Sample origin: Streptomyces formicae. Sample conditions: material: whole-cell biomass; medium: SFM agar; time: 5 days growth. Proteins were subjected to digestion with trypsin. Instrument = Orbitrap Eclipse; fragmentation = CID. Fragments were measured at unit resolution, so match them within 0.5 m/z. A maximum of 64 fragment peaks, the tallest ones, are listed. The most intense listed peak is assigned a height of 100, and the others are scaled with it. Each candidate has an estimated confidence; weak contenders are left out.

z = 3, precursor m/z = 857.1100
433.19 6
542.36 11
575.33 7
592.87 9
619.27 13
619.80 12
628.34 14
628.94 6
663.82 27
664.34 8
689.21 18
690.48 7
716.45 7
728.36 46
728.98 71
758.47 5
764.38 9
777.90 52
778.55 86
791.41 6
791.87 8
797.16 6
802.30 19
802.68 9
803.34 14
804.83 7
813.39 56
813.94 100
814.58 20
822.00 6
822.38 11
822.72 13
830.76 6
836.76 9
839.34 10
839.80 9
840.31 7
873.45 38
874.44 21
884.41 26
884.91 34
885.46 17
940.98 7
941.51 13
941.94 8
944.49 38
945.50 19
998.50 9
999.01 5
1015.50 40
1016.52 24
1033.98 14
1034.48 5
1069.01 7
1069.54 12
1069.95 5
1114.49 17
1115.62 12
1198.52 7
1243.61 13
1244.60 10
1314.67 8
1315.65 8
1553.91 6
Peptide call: (+304.21)-IAVQHDDTAAEVAAAINAAEER
Certainty: 99%
Mods: a TMTpro tag on the N-terminus; Monoisotopic mass: 2568.3104 Da; Precursor error: -0.9 ppm; Share of listed intensity explained: 53%; Cleavages seen: 15 of 21; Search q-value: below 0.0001; Species: Streptomyces formicae
Assigned peaks:
y3 433.19
y5 575.33
y6 689.21
y7 802.30
y8 873.45
y9 944.49
y10 1015.50
y11 1114.49
y12 1243.61
y13 1314.67
b4 716.45
b7 2+ 542.36
b8 2+ 592.87
b9 2+ 628.34
b10 2+ 663.82
b11 2+ 728.36
b12 2+ 777.90
b13 2+ 813.39
b15 2+ 884.91
b16 2+ 940.98
b18 2+ 1033.98
b19 2+ 1069.54
b21 2+ 1198.52
b14-H2O 2+ 839.80
y10-NH3 or b17 2+ 998.50
y8 M+1 874.44
y9 M+1 945.50
y10 M+1 1016.52
y11 M+1 1115.62
y12 M+1 1244.60
y13 M+1 1315.65